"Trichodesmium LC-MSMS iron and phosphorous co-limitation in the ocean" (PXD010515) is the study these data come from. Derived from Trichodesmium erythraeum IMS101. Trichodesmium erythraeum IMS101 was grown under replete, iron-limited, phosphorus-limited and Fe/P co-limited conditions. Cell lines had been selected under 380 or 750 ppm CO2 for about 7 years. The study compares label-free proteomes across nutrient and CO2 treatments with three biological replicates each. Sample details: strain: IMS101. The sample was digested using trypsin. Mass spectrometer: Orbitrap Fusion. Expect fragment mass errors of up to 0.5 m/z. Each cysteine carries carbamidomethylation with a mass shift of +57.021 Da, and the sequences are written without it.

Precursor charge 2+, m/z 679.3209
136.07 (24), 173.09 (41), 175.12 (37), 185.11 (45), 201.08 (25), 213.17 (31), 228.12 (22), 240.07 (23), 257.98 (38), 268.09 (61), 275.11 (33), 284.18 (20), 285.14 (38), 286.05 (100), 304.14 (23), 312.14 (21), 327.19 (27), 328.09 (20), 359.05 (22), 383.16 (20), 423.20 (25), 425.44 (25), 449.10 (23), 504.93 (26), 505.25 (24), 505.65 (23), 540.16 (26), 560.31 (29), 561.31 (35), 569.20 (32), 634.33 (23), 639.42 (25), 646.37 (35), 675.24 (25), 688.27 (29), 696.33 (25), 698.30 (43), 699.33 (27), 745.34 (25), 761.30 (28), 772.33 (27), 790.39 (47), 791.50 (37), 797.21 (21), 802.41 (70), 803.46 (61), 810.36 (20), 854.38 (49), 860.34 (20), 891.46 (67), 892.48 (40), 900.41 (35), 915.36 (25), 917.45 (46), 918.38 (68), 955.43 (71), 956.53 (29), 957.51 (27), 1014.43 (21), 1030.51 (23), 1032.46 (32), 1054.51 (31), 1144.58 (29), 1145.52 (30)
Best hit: VM[+15.9949]GHEGAGWLER, fairly high
Matched intensity: 14% | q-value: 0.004 | From protein: Methyltransferase type 11 (Tery_2150, Q113E0) | Position in protein: 65-76 | Species: Trichodesmium erythraeum | Neutral mass: 1356.627 Da | Stretches of unproven order: V1-G3, E5-A7, G8-E11
Explained peaks:
136.07 24 unassigned
173.09 41 unassigned
175.12 37 y1
185.11 45 unassigned
201.08 25 unassigned
213.17 31 unassigned
228.12 22 unassigned
240.07 23 unassigned
257.98 38 unassigned
268.09 61 unassigned
275.11 33 unassigned
284.18 20 unassigned
285.14 38 unassigned
286.05 100 b3-H2O
304.14 23 b3 or y2
312.14 21 unassigned
327.19 27 unassigned
328.09 20 unassigned
359.05 22 unassigned
383.16 20 unassigned
423.20 25 b4-H2O
425.44 25 unassigned
449.10 23 unassigned
504.93 26 unassigned
505.25 24 unassigned
505.65 23 unassigned
540.16 26 unassigned
560.31 29 unassigned
561.31 35 unassigned
569.20 32 unassigned
634.33 23 unassigned
639.42 25 unassigned
646.37 35 unassigned
675.24 25 unassigned
688.27 29 unassigned
696.33 25 unassigned
698.30 43 b7
699.33 27 unassigned
745.34 25 unassigned
761.30 28 unassigned
772.33 27 unassigned
790.39 47 unassigned
791.50 37 unassigned
797.21 21 unassigned
802.41 70 unassigned
803.46 61 unassigned
810.36 20 unassigned
854.38 49 unassigned
860.34 20 unassigned
891.46 67 unassigned
892.48 40 unassigned
900.41 35 unassigned
915.36 25 unassigned
917.45 46 y8
918.38 68 unassigned
955.43 71 unassigned
956.53 29 unassigned
957.51 27 unassigned
1014.43 21 unassigned
1030.51 23 unassigned
1032.46 32 unassigned
1054.51 31 y9
1144.58 29 unassigned
1145.52 30 unassigned